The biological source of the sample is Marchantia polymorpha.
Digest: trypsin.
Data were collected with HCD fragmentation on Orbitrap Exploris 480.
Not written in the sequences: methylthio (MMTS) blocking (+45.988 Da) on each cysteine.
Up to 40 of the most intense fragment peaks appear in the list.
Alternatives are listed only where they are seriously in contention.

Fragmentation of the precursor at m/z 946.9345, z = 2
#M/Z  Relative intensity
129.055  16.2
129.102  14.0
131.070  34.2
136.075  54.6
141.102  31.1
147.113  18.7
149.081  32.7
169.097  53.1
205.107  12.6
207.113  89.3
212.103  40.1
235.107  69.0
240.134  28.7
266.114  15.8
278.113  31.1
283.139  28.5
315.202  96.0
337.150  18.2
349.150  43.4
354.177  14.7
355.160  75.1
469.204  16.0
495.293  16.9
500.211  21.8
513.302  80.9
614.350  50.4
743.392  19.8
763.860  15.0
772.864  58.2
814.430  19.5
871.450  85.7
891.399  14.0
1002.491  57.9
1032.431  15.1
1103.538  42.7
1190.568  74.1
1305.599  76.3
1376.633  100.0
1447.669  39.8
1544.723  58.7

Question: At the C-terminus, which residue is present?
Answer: Lysine, symbol K.

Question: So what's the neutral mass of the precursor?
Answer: It is 1891.854 Da, since (m/z − 1.00728) × 2 gives that value.

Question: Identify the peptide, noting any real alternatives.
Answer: AYNPAADSTMGAETPTPAK
Reliability: 99%

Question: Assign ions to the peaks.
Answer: 1376.633: y14+, 315.202: y3+, 207.113: a2+, 871.450: y9+, 513.302: y5+, 1305.599: y13+, 355.160: internal PAAD, 1190.568: y12+, 235.107: b2+, 1544.723: y16+, 772.864: y16++, 1002.491: y10+, 136.075: immonium Y, 169.097: internal PA, 614.350: y6+, 349.150: b3+, 1103.538: y11+, 212.103: internal NP, 1447.669: y15+, 278.113: internal YN, 141.102: internal PA-CO, 240.134: internal PAA, 283.139: internal NPA, 500.211: b5-NH3+, 743.392: y7+, 814.430: y8+, 147.113: y1+, 495.293: y5-H2O+, 763.860: y16-H2O++, 354.177: internal NPAA, 129.102: y1-H2O+

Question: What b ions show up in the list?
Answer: b2 and b3.

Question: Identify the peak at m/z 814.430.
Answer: The signal at m/z 814.430 is annotated y8+: the last 8 residues (AETPTPAK), charge 1+.

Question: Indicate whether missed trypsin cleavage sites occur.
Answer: No missed cleavages.

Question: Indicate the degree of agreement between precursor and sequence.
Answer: From the calculated m/z, 946.9384, an error of -4.1 ppm follows.